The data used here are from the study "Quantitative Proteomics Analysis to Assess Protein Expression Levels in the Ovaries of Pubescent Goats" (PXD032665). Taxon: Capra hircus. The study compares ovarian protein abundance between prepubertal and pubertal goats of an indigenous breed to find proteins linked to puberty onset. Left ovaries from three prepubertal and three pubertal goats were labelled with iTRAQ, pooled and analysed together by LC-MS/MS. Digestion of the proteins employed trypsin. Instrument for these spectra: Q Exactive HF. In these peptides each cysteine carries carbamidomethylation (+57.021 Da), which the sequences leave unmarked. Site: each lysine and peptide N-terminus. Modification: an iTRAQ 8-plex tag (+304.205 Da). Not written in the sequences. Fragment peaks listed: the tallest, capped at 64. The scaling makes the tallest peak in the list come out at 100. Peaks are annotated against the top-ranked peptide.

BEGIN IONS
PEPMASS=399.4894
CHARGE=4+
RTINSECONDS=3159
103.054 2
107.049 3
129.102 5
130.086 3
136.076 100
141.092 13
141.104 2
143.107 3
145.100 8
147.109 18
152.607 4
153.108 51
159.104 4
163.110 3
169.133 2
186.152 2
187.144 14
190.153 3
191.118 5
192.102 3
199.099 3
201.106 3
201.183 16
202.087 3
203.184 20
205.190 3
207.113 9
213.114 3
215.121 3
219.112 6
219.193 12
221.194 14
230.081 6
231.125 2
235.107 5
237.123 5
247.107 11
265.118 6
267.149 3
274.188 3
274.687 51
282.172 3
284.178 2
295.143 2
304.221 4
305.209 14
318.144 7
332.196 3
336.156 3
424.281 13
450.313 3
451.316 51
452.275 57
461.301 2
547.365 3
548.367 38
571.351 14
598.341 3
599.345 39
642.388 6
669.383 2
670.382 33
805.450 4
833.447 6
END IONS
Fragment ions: 136.076 imm Y, 191.118 internal FA-CO, 207.113 internal AY-CO, 219.112 internal FA, 235.107 internal AY, 237.123 internal YT-CO, 247.107 internal YT-H2O, 265.118 internal YT, 274.687 y2^2, 305.209 intact tag, 318.144 internal AYT-H2O, 336.156 internal AYT, 424.281 a1, 451.316 y1, 452.275 b1, 548.367 y2, 571.351 a2, 599.345 b2, 642.388 a3, 670.382 b3, 805.450 a4, 833.447 b4
Candidates:
1. FFAYTLPK - 99%
Modified residues: only the fixed ones | Chemical formula: C65[13C]14H119N15[15N]2O17 | Error: -6.0 ppm | Share of listed intensity explained: 65% | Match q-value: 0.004 | Source protein: Histidine-rich glycoprotein (HRG, A0A452G2Y4) | Neutral mass: 1593.928 Da | Residues the ladder does not order: T5-L6